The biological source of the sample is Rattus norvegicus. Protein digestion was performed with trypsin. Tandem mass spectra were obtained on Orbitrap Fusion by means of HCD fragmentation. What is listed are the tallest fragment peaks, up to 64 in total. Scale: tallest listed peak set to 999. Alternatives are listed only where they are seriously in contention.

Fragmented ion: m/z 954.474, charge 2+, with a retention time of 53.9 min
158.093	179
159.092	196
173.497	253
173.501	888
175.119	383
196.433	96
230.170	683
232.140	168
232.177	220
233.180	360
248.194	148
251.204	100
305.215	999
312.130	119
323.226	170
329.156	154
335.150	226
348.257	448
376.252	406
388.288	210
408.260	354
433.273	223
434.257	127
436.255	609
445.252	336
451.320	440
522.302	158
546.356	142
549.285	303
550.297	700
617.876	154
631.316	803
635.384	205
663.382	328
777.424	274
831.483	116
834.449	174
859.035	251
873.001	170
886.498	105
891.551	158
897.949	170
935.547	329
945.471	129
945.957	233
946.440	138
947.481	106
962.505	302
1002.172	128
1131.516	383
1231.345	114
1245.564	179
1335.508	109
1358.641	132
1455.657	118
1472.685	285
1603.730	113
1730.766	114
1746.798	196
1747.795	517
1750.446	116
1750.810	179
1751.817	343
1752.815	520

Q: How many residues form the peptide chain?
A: 14 residues.

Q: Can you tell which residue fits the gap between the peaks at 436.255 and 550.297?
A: A residue mass of 114.043, that of asparagine (N), matches the observed gap of 114.042.

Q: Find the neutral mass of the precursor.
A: A neutral mass of 1906.933 Da follows from (m/z − 1.00728) × 2.

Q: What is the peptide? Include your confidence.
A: (+304.21)-MNINGQWEGEVNGR (almost certain, 99%)

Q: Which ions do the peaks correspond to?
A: 175.12 is y(1) | 232.14 is y(2) | 445.25 is y(4) | 631.32 is y(6) | 946.44 is y(8) | 1131.52 is y(10) | 1245.56 is y(11) | 1358.64 is y(12) | 1472.69 is y(13) | 436.26 is b(1) | 550.30 is b(2) | 663.38 is b(3) | 777.42 is b(4) | 834.45 is b(5) | 962.51 is b(6) | 158.09 is y(1)-17 | 329.16 is y(3)-17 | 1455.66 is y(13)-17 | 408.26 is a(1) | 522.30 is a(2) | 635.38 is a(3) | 945.47 is parent-18(2+) | 945.96 is parent-17(2+) | 159.09 is imm W | 305.22 is tag ion

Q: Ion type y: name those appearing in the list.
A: y1, y2, y4, y6, y8, y10, y11, y12 and y13.

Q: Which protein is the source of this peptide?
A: Crk-like protein (Crkl, Q5U2U2), residues 269 to 282.

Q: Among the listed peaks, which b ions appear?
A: b1, b2, b3, b4, b5 and b6.

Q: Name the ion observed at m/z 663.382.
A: The annotation at m/z 663.382 is b(3), which stands for the first 3 residues (MNI), charge 1+.